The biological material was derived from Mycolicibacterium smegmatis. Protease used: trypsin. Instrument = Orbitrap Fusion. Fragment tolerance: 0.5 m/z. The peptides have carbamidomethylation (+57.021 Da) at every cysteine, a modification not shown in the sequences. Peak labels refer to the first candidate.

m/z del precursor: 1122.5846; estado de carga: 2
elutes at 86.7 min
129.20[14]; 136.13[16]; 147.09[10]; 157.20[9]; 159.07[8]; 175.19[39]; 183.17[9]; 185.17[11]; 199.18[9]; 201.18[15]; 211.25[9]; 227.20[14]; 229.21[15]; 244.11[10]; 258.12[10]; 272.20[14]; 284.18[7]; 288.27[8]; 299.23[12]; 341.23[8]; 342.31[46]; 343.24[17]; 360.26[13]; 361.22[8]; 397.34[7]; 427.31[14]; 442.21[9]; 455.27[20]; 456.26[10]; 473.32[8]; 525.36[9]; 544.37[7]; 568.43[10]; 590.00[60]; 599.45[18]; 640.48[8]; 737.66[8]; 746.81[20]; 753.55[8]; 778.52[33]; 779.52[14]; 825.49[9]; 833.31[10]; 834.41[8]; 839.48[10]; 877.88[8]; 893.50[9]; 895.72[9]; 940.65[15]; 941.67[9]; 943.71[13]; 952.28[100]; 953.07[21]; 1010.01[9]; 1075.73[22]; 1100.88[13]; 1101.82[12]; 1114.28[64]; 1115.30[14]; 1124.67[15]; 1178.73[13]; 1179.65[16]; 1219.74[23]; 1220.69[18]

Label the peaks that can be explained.
  175.19 y1+
  360.26 y3+
  473.32 y4+
  544.37 y5+
  778.52 y7+
  893.50 y8+
  1178.73 y10+
  590.00 y10++
  895.72 y16++
  952.28 y17++
  227.20 b2+
  342.31 b3+
  455.27 b4+
  568.43 b5+
  753.55 b7+
  157.20 y1-H2O+
  272.20 y2-NH3+
  199.18 a2+
  427.31 a4+
  779.52 y7+ isotope

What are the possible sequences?
#1 LLDLLGQPTDERDFSAIANR	almost certain, 99%